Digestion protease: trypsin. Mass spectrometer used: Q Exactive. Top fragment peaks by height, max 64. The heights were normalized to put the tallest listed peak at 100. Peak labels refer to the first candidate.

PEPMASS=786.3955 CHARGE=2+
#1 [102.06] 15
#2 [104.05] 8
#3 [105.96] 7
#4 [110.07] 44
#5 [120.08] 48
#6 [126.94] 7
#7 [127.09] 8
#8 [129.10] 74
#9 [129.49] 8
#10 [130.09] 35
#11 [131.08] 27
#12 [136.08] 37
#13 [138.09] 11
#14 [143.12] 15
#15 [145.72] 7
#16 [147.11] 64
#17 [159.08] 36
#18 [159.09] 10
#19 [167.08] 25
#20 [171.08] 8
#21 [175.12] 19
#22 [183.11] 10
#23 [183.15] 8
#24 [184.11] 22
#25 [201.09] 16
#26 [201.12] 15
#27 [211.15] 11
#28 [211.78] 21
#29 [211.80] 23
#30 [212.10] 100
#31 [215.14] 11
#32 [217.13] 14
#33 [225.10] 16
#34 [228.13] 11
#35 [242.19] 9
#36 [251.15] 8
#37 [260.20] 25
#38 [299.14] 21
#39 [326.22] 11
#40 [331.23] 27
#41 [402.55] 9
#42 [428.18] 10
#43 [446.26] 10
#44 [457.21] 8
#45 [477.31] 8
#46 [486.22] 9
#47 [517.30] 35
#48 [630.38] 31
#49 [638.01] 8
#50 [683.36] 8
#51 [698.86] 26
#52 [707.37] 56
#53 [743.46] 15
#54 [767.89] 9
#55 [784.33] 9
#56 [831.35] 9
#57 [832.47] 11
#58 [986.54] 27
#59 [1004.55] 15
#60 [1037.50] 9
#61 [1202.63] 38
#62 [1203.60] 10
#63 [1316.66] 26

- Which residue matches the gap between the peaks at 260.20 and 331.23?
  The two peaks differ by 71.03; this matches alanine (A), residue mass 71.04.

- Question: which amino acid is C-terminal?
  K (lysine).

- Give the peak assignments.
  147.11 -> y(1) +K; 260.20 -> y(2) +L; 331.23 -> y(3) +A; 446.26 -> y(4) +D; 517.30 -> y(5) +A; 630.38 -> y(6) +L; 743.46 -> y(7) +L; 986.54 -> y(9) +DQ; 1202.63 -> y(11) +SE; 1316.66 -> y(12) +N; 707.37 -> y(13)²⁺ +P; 159.08 -> b(2) +GT; 457.21 -> b(5) +PNS; 129.10 -> y(1)-H2O; 130.09 -> y(1)-NH3; 698.86 -> y(13)-NH3²⁺; 1037.50 -> b(10)-H2O; 131.08 -> a(2); 228.13 -> a(3); 299.14 -> int(PNS); 428.18 -> int(PNSE); 486.22 -> int(EDQL); 102.06 -> imm E

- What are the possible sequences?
  1. GTPNSEDQLLADALK	near certain

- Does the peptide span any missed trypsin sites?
  No missed sites.